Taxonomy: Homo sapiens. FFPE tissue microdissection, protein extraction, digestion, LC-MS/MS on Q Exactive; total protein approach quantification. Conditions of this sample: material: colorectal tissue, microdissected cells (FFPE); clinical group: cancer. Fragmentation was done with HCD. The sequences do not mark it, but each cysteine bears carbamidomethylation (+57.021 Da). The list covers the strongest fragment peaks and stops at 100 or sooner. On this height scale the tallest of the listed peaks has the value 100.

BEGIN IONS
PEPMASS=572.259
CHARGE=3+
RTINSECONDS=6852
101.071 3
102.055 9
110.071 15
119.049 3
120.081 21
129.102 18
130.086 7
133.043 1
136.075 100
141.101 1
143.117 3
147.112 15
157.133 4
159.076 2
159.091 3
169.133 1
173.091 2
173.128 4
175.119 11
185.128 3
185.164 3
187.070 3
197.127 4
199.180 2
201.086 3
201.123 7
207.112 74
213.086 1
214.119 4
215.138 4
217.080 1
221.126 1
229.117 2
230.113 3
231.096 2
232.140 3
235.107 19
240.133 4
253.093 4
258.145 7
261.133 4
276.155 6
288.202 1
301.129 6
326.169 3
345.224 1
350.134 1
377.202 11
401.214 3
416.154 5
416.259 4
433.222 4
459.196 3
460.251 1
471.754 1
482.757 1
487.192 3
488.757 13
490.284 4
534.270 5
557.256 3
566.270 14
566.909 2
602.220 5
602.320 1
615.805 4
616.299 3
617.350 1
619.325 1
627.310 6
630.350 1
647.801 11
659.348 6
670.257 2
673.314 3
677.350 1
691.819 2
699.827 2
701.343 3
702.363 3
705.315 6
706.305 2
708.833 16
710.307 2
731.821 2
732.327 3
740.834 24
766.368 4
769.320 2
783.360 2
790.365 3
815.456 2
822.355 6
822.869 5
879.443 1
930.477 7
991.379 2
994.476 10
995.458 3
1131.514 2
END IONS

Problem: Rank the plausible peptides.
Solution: AYADYHDLM(ox)EITEK
Assignment confidence: 99%
Could also be: nothing close

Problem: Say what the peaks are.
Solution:
imm. Y	136.08
a2	207.11
y12++	740.83
b2	235.11
y1-H2O	129.10
y12-CH4SO++	708.83
imm. H	110.07
y1	147.11
y9++	566.27
y10++	647.80
y3	377.20
y8	994.48
imm. E	102.06
y1-NH3	130.09
y2-H2O	258.15
y8-CH4SO	930.48
int(DL-CO)	201.12
y11++	705.32
int(YH)	301.13
y2	276.16
y9-CH4SO++	534.27
int(DYH)	416.15
y10-CH4SO++	615.81
y6	766.37
int(IT)	215.14
y4	490.28
int(IT-H2O)	197.13
int(HD)	253.09
y6-CH4SO	702.36
int(ADYH)	487.19
y12-H2O++ isotope	732.33
y11-CH4SO++	673.31
int(AD)	187.07
y12-H2O++	731.82
int(AD-CO)	159.08
int(DL)	229.12
int(TE)	231.10
int(YAD)	350.13
y7	879.44
int(TE-H2O)	213.09
y5	619.33

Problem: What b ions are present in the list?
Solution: b2.